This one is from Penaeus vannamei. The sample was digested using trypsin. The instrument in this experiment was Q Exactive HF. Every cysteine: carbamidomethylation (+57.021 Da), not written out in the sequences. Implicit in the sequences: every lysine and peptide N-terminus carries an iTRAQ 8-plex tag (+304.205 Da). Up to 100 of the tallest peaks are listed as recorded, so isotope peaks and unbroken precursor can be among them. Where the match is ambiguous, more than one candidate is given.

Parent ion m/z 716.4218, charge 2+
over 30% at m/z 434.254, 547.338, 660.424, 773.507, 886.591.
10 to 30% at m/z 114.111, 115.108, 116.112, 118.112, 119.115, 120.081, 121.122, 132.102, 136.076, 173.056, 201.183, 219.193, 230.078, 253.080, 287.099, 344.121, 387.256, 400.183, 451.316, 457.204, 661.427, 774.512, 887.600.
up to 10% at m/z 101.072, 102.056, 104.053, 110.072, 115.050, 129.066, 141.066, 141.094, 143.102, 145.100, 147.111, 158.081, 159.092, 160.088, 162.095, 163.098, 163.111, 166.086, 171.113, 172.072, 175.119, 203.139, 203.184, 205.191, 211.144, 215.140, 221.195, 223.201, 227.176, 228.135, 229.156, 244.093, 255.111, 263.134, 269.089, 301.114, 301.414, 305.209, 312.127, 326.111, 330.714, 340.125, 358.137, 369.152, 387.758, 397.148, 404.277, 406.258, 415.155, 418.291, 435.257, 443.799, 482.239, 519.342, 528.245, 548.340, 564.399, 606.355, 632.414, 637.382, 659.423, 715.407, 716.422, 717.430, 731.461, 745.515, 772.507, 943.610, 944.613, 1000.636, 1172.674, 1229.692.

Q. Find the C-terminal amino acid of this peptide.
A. The residue is leucine or isoleucine (L/I).

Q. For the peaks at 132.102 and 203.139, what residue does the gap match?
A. Delta = 71.037; match: alanine (A) (residue mass 71.037).

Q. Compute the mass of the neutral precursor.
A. 1430.829 Da, which is the difference m/z − 1.00728 multiplied by 2.

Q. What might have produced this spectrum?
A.
1) EILILGGGDGAL (99%)

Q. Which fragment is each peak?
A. 132.102 y1, 203.139 y2, 434.254 b1, 547.338 b2, 660.424 b3, 773.507 b4, 886.591 b5, 943.610 b6, 1000.636 b7, 1172.674 b9, 1229.692 b10, 528.245 y7-H2O, 406.258 a1, 519.342 a2, 745.515 a4, 716.422 precursor++, 101.072 internal GA-CO, 115.050 internal GG, 129.066 internal GA, 171.113 internal LG, 172.072 internal GGG, 173.056 internal GD, 227.176 internal IL, 228.135 internal LGG, 230.078 internal GGD, 244.093 internal DGA, 287.099 internal GGGD, 301.114 internal GDGA, 102.056 immonium E, 114.111 reporter ion, 115.108 reporter ion, 116.112 reporter ion, 118.112 reporter ion, 119.115 reporter ion, 121.122 reporter ion, 435.257 b1 isotope, 548.340 b2 isotope, 661.427 b3 isotope, 774.512 b4 isotope, 887.600 b5 isotope, 944.613 b6 isotope

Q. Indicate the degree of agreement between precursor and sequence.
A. The m/z calculates to 716.4217, so the error is +0.2 ppm.

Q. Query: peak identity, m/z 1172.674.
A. mz=1172.674; ion=b9; description=the first 9 residues (EILILGGGD), charge 1+